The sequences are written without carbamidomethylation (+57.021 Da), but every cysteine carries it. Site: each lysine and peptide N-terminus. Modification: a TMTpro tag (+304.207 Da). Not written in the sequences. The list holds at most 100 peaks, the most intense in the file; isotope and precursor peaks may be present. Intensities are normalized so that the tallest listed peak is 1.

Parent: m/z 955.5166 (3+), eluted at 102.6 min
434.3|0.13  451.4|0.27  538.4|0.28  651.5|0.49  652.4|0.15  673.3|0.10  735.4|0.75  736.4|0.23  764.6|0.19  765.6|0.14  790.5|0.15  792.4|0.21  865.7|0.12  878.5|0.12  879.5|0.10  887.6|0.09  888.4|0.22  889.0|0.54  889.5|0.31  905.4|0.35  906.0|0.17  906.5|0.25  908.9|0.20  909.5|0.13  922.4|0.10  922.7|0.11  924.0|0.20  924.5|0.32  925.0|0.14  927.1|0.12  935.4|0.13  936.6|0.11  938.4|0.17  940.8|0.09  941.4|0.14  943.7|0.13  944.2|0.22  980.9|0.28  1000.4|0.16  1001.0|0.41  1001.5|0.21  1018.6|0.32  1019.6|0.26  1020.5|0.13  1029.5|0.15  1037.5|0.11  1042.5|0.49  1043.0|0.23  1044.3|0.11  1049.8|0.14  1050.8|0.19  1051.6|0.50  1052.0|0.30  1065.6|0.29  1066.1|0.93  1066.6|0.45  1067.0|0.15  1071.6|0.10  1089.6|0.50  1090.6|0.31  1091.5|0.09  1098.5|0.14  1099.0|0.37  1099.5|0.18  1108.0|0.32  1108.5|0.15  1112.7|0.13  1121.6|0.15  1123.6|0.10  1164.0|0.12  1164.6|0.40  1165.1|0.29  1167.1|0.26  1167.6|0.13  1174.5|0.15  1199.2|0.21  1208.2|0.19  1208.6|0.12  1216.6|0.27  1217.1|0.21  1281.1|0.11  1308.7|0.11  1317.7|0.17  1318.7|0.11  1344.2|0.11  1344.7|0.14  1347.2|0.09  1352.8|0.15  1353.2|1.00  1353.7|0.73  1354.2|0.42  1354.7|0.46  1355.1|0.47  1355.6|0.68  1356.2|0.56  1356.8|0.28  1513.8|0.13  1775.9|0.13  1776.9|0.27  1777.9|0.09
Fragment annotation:
451.4  y_1 +K
538.4  y_2 +S
651.5  y_3 +L
764.6  y_4 +I
1049.8  y_7 +ALT
1775.9  y_13
924.0  y_14++ +A
1065.6  y_17++ +GII
1167.1  y_19++ +SD
1216.6  y_20++ +V
434.3  b_1 +E
735.4  b_4 +VSD
792.4  b_5 +G
905.4  b_6 +I
1018.6  b_7 +I
1089.6  b_8 +A
908.9  b_14++
944.2  b_15++ +A
1001.0  b_16++ +L
1108.0  b_18++ +TI
1164.6  b_19++ +L
1071.6  b_8-H2O
888.4  y_13++ or b_6-NH3
652.4  y_3 13C
736.4  b_4 13C
1019.6  b_7 13C
1090.6  b_8 13C
Proposed peptides:
* EVSDGIIAPGYEEEALTILSK with a sodium ion in place of a proton (+21.982 Da) (unlocalised), probability 0.90
Protein match: Bifunctional purine biosynthesis protein ATIC (ATIC, P31939) | Protein positions: 336-356 | Species: Homo sapiens

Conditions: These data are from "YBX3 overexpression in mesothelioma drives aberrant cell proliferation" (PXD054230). Sample from Homo sapiens. The study examines changes in RNA-binding proteins in malignant pleural mesothelioma using orthogonal organic phase separation (OOPS). Interfaces (RNA-bound proteins) and inputs (total proteome) of three patient-derived mesothelioma cell lines and healthy primary control cells grown under standard conditions were TMT-multiplexed and analysed, with each deposited result covering all cell lines. Conditions of this sample: material: cultured cells; mixed conditions: mesothelioma patient-derived cell lines 7T, 8T, 13T and healthy primary control cells. Digestion of the proteins employed trypsin. Fragmentation by CID; spectra measured on Orbitrap Fusion Lumos. Low-resolution MS/MS; allow 0.5 m/z on fragment masses.